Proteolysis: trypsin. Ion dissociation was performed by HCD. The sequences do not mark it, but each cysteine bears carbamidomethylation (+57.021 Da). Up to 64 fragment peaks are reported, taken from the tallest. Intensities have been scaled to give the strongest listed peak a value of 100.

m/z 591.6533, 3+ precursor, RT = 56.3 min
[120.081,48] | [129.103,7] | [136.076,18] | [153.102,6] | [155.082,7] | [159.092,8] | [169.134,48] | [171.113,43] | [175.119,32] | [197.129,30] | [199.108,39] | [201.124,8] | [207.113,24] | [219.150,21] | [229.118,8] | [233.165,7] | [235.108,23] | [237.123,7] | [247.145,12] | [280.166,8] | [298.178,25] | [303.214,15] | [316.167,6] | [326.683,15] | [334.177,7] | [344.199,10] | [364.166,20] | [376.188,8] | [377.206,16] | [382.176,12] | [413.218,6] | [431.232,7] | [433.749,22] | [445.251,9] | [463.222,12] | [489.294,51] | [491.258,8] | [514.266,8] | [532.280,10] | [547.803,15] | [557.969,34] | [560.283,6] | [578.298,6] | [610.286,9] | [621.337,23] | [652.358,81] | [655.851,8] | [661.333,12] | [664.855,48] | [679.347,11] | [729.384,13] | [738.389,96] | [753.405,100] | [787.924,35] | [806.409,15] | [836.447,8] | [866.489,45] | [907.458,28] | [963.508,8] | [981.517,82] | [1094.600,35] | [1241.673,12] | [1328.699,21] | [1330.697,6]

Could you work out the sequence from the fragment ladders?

The neutral mass calculated from the precursor m/z 591.6533 and charge 3+ is 1771.938 Da.

Series: y; read from: C-terminus; start: water plus a proton (19.018):
y1 175.119: +156.101 = R
y2 303.214: +128.095 = K
y3 489.294: +186.080 = W
y4 652.358: +163.064 = Y
y5 753.405: +101.047 = T
y6 866.489: +113.084 = L/I
y7 981.517: +115.028 = D
y8 1094.600: +113.083 = L/I
y9 1241.673: +147.073 = F
y10 1328.699: +87.026 = S
End of the y ladder to MH+: 444.25 = a stretch of undetermined residues

Start at 1.007 (a proton) and follow the b series from the N-terminus:
b2 199.108: +198.101 = a gap consistent with P + T
b3 298.178: +99.070 = V
b5 532.280: +234.102 = a gap consistent with A + Y, or F + S, or H + P
b6 679.347: +147.067 = F
b8 907.458: +228.111 = a gap consistent with D + L/I, or E + V, or M + P

The complement of y 1328.699 lies 147.08 from b 298.178: F

These steps get as far as {198.101}VFSFLDLTYWKR, leaving the gaps open. Leu and Ile weigh the same, so both are written L.

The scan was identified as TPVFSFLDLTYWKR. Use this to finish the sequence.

TP accounts for the 198.101 gap (calc. 198.100).
Total: 1771.930 Da calculated, 1771.938 Da from the precursor.

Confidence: very high, 99%
Fragment matches: 175.119 (y1) | 303.214 (y2) | 489.294 (y3) | 652.358 (y4) | 326.683 (y4 2+) | 753.405 (y5) | 377.206 (y5 2+) | 866.489 (y6) | 433.749 (y6 2+) | 981.517 (y7) | 491.258 (y7 2+) | 1094.600 (y8) | 547.803 (y8 2+) | 1241.673 (y9) | 621.337 (y9 2+) | 1328.699 (y10) | 664.855 (y10 2+) | 738.389 (y11 2+) | 787.924 (y12 2+) | 836.447 (y13 2+) | 557.969 (y13 3+) | 199.108 (b2) | 298.178 (b3) | 532.280 (b5) | 679.347 (b6) | 907.458 (b8) | 963.508 (y7-H2O) | 655.851 (y10-H2O 2+) | 729.384 (y11-H2O 2+) | 280.166 (b3-H2O) | 514.266 (b5-H2O) | 661.333 (b6-H2O) | 171.113 (a2) | 169.134 (int. PV-CO) | 197.129 (int. PV) | 201.124 (int. LD-CO) | 207.113 (int. FS-CO) | 219.150 (int. VF-CO) | 229.118 (int. LD) | 235.108 (int. FS) | 247.145 (int. VF) | 316.167 (int. VFS-H2O) | 334.177 (int. VFS) | 344.199 (int. PVF) | 364.166 (int. FSF-H2O) | 376.188 (int. FLD) | 382.176 (int. FSF) | 431.232 (int. PVFS) | 463.222 (int. SFLD) | 578.298 (int. PVFSF) | 120.081 (imm. F) | 136.076 (imm. Y) | 159.092 (imm. W)